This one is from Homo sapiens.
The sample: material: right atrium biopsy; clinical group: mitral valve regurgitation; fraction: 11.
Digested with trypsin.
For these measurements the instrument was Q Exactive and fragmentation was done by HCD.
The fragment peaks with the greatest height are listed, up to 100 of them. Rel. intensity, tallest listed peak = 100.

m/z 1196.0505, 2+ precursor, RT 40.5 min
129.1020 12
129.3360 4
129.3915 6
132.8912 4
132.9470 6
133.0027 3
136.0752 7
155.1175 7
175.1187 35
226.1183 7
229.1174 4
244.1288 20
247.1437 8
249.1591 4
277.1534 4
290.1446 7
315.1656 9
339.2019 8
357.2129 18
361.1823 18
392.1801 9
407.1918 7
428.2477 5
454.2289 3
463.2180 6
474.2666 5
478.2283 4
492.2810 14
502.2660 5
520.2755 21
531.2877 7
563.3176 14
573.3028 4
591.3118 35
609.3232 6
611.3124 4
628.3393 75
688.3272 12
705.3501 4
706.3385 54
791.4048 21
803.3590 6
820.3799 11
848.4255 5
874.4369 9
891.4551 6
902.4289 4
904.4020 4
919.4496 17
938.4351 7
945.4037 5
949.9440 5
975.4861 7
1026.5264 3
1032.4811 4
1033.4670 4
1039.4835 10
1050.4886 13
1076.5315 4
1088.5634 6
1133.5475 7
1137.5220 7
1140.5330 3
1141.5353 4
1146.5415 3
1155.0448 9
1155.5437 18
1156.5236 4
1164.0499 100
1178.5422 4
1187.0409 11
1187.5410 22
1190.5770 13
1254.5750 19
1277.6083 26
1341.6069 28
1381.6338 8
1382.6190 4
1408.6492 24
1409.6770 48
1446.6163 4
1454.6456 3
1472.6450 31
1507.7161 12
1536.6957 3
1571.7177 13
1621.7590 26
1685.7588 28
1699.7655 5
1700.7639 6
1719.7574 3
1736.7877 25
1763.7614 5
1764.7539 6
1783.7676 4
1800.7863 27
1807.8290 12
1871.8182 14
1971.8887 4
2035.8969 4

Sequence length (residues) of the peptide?
A total of 22 residues.

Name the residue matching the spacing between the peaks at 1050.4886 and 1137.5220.
The spacing of 87.0334 matches serine (S), whose residue mass is 87.0320.

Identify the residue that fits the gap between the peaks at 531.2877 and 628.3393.
Observed difference: 97.0516. Matching residue: proline (P). Residue mass: 97.0528.

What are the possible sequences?
KDLYAN(+0.98)NVMSGGTTM(+15.99)YPGIADR [0.90] / KDLYANN(+0.98)VMSGGTTM(+15.99)YPGIADR [0.05]

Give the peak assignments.
| m/z | ion |
|---|---|
| 175.1187 | y1 |
| 290.1446 | y2 |
| 361.1823 | y3 |
| 474.2666 | y4 |
| 531.2877 | y5 |
| 628.3393 | y6 |
| 791.4048 | y7 |
| 938.4351 | y8 |
| 1039.4835 | y9 |
| 1140.5330 | y10 |
| 1254.5750 | y12 |
| 1341.6069 | y13 |
| 1472.6450 | y14 |
| 1571.7177 | y15 |
| 1685.7588 | y16 |
| 1800.7863 | y17 |
| 1871.8182 | y18 |
| 244.1288 | b2 |
| 357.2129 | b3 |
| 520.2755 | b4 |
| 591.3118 | b5 |
| 706.3385 | b6 |
| 820.3799 | b7 |
| 919.4496 | b8 |
| 1050.4886 | b9 |
| 1137.5220 | b10 |
| 1763.7614 | b16 |
| 611.3124 | y6-NH3 |
| 874.4369 | y8-CH4SO |
| 975.4861 | y9-CH4SO |
| 1076.5315 | y10-CH4SO |
| 1190.5770 | y12-CH4SO |
| 1277.6083 | y13-CH4SO |
| 1408.6492 | y14-CH4SO |
| 1454.6456 | y14-H2O |
| 1507.7161 | y15-CH4SO |
| 1621.7590 | y16-CH4SO |
| 1736.7877 | y17-CH4SO |
| 1783.7676 | y17-NH3 |
| 1807.8290 | y18-CH4SO |
| 226.1183 | b2-H2O |
| 339.2019 | b3-H2O |
| 502.2660 | b4-H2O |
| 573.3028 | b5-H2O |
| 688.3272 | b6-H2O |
| 803.3590 | b7-NH3 |
| 902.4289 | b8-NH3 |
| 1032.4811 | b9-H2O |
| 1033.4670 | b9-NH3 |
| 1536.6957 | b15-CH4SO |
| 1699.7655 | b16-CH4SO |
| 492.2810 | a4 |
| 563.3176 | a5 |
| 891.4551 | a8 |
| 1164.0499 | precursor-CH4SO(2+) |
| 1187.0409 | precursor-H2O(2+) |
| 1187.5410 | precursor-NH3(2+) |
| 229.1174 | DL internal |
| 249.1591 | LY-CO internal |
| 277.1534 | LY internal |
| 392.1801 | DLY internal |
| 454.2289 | PGIAD internal |
| 463.2180 | DLYA internal |
| 136.0752 | Y immonium |
| 1141.5353 | y10 iso1 |
| 1700.7639 | b16-CH4SO iso1 |
| 1764.7539 | b16 iso1 |

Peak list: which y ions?
y1, y2, y3, y4, y5, y6, y7, y8, y9, y10, y12, y13, y14, y15, y16, y17 and y18.